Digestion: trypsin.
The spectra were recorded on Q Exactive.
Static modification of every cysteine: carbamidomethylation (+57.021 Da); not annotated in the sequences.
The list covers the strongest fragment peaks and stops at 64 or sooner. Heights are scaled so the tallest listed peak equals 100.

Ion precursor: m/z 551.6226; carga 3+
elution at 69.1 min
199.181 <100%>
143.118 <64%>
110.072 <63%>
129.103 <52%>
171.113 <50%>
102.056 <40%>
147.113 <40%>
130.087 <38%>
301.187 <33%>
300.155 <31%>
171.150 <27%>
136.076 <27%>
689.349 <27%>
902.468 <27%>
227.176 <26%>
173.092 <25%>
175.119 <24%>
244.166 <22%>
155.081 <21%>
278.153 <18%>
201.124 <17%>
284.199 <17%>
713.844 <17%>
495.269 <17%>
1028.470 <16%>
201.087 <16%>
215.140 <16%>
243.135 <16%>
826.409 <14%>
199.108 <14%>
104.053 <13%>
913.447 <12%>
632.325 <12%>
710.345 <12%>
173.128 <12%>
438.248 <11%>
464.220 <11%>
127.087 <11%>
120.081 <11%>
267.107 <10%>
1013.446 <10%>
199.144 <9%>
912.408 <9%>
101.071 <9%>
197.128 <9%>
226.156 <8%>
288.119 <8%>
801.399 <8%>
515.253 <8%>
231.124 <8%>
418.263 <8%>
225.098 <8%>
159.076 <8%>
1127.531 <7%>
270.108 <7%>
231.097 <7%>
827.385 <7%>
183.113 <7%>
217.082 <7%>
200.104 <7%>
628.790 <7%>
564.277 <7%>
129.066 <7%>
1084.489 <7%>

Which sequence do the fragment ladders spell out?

Precursor m/z = 551.6226, charge = 3+, neutral mass = 1651.846 Da.

y series | from C-terminus | start H2O + H+ (19.018):
y1 147.113: +128.095 = K
y2 244.166: +97.053 = P
y3 301.187: +57.021 = G
y4 438.248: +137.061 = H
y5 495.269: +57.021 = G
y6 632.325: +137.056 = H
y7 689.349: +57.024 = G
y8 826.409: +137.060 = H
y9 913.447: +87.038 = S
y10 1028.470: +115.023 = D
y11 1127.531: +99.061 = V
Going from the last y ion to the whole peptide (MH+): 525.32 = residues left unassigned

b ladder, starting at 1.007 for a proton, read from the N-terminus:
b2 227.176: +226.169 = maybe L/I + L/I
b3 284.199: +57.023 = G

b 284.199 plus y 1127.531 differs from the neutral mass plus two protons by 242.13 = possibly E + L/I, or K + N

That gives <226.169>G<242.13>VDSHGHGHGPK; these steps do not settle the rest.

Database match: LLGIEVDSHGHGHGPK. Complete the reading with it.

226.169: LL, 226.168 by calculation
242.13: IE, 242.127 by calculation
Calculated mass 1651.843 Da; observed 1651.846 Da.

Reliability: 0.99
Annotated peaks: 102.056 -> Imm-E; 110.072 -> Imm-H; 127.087 -> GP-CO internal; 129.103 -> y1-H2O; 130.087 -> y1-NH3; 143.118 -> LG-CO internal; 147.113 -> y1; 155.081 -> GP internal; 171.113 -> LG internal; 199.181 -> a2; 215.140 -> IE-CO internal; 225.098 -> SH internal; 226.156 -> y2-H2O; 227.176 -> b2; 243.135 -> IE internal; 244.166 -> y2; 284.199 -> b3; 300.155 -> GIE internal; 301.187 -> y3; 438.248 -> y4; 495.269 -> y5; 564.277 -> y11^2+; 628.790 -> y12^2+; 632.325 -> y6; 689.349 -> y7; 713.844 -> y14^2+; 826.409 -> y8; 913.447 -> y9; 1028.470 -> y10; 1127.531 -> y11